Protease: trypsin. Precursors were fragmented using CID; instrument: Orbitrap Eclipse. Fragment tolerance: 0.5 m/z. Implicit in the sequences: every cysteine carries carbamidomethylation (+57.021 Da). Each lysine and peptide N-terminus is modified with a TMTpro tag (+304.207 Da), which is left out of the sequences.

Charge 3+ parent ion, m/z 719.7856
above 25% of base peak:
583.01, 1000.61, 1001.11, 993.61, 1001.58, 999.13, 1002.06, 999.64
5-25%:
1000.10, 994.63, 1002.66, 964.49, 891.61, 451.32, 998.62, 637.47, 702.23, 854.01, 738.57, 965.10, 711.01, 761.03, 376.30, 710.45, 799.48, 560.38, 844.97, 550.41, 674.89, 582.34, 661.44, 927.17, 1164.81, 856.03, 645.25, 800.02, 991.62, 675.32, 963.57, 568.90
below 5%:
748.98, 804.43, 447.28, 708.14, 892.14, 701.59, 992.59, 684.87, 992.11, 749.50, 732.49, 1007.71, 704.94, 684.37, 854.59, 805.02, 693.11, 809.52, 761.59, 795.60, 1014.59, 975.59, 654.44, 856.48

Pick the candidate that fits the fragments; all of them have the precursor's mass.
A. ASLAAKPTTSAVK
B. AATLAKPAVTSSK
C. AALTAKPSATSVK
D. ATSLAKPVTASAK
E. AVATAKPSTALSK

C; AALTAKPSATSVK.

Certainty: 0.99
Identified fragments: y1 451.32 | y2 550.41 | y3 637.47 | y4 738.57 | y5 809.52 | y7 993.61 | y9++ 748.98 | y11++ 856.03 | y12++ 891.61 | b1 376.30 | b2 447.28 | b3 560.38 | b4 661.44 | b5 732.49 | b6 1164.81 | b6++ 583.01 | b9++ 710.45 | b10++ 761.03 | b12++ 854.01 | y7-H2O 975.59 | y7 M+1 994.63